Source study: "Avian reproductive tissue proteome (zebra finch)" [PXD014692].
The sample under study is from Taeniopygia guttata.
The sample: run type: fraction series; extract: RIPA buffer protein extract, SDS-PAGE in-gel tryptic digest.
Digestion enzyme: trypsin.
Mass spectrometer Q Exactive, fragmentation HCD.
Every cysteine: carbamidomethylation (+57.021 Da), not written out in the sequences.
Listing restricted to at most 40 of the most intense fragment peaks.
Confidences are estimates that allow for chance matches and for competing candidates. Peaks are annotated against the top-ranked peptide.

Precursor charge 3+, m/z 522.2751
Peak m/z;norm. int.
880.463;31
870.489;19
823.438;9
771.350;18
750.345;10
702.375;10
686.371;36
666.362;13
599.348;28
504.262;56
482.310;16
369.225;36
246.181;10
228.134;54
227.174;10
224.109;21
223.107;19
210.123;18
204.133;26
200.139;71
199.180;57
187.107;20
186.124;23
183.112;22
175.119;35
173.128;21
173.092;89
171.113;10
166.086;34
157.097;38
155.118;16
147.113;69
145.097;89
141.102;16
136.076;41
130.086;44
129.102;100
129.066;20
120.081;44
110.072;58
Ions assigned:
147.113 y1
246.181 y2
599.348 y7
686.371 y8
823.438 y9
880.463 y10
157.097 b2
130.086 y1-NH3
129.102 a2
228.134 internal-GAV
110.072 imm H
Assignment: VGSLDNVGHSPAGGAVK 90%
Formula: C66H109N21O23
Precursor error: +1.9 ppm
Bonds covered: 7 of 16
From protein: Microtubule-associated protein (MAP4, A0A674HIW3)
Protein positions: 1040-1056
Species: Taeniopygia guttata
Observed mass: 1563.803 Da
Residues whose order the peaks leave open: V1-G2, S3-V7, P11-A15